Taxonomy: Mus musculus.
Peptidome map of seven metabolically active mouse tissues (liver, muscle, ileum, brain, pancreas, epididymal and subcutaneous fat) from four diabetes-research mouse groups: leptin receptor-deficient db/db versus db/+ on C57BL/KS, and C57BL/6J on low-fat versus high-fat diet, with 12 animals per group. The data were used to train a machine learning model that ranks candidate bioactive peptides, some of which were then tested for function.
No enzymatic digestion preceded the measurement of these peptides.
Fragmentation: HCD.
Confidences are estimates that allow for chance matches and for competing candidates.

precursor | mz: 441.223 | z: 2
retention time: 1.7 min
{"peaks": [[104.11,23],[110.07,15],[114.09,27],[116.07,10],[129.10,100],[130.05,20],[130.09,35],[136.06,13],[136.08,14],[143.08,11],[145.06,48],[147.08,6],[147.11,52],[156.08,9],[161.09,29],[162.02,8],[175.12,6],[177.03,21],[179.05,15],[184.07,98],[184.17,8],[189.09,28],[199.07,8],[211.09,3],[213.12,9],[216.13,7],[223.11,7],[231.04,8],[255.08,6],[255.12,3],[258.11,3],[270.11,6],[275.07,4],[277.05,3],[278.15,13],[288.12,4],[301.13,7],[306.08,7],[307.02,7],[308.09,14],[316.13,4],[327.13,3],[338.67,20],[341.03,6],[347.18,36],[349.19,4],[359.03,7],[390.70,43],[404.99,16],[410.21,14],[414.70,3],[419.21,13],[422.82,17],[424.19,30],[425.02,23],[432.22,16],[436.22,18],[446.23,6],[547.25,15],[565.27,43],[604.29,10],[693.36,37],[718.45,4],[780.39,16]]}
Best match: TSKESAMK - 0.99
Modified residues: none
Calculated monoisotopic mass: 880.4324 Da
Explained intensity: 47%
Protein's organism: Mus musculus
Annotated peaks: 129.10 [y1-H2O]; 130.09 [y1-NH3]; 147.11 [y1]; 161.09 [a2]; 189.09 [b2]; 270.11 [ESA-H2O internal]; 278.15 [y2]; 288.12 [ESA internal]; 338.67 [y6-NH3++]; 347.18 [y6++]; 349.19 [y3]; 390.70 [y7++]; 432.22 [prec-H2O++]; 436.22 [y4]; 446.23 [b4]; 547.25 [y5-H2O]; 565.27 [y5]; 604.29 [b6]; 693.36 [y6]; 780.39 [y7]